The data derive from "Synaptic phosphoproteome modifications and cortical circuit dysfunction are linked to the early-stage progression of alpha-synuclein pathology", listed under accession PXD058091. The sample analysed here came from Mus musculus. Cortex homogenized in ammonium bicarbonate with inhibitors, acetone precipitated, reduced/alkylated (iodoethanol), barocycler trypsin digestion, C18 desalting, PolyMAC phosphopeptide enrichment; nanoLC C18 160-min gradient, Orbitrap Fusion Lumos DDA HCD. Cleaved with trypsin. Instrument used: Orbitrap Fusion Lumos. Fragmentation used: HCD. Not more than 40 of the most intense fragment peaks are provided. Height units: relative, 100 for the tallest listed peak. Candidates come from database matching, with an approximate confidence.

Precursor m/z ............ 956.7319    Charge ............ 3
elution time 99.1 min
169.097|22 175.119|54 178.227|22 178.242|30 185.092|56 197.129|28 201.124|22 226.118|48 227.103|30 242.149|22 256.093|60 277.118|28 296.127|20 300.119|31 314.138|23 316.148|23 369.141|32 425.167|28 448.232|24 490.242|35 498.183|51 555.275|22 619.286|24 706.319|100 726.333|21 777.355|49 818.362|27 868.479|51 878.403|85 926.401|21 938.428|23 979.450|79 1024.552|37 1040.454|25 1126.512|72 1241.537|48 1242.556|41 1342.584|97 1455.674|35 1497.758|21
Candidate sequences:
* [Acetyl]-AADS[Phospho]EPESEVFEITDFTTASEWER: 0.85
* [Acetyl]-AADSEPES[Phospho]EVFEITDFTTASEWER: 0.10
Molecular formula: C121H175N28O51P | Monoisotopic mass: 2867.1699 Da | Mass error: +1.4 ppm | Matched intensity: 59% | Cleavages seen: 13 of 23 | Taxon: Mus musculus
Interpreted peaks, taking the likeliest candidate: y1 = 175.119; b2 = 185.092; int EP = 227.103; int FE = 277.118; b3 = 300.119; int SEV = 316.148; b4-H3PO4 = 369.141; y3 = 490.242; b5-H3PO4 = 498.183; y4 = 619.286; y5 = 706.319; y6 = 777.355; y7 = 878.403; y8 = 979.450; y9 = 1126.512; y10 = 1241.537; y11 = 1342.584; y12 = 1455.674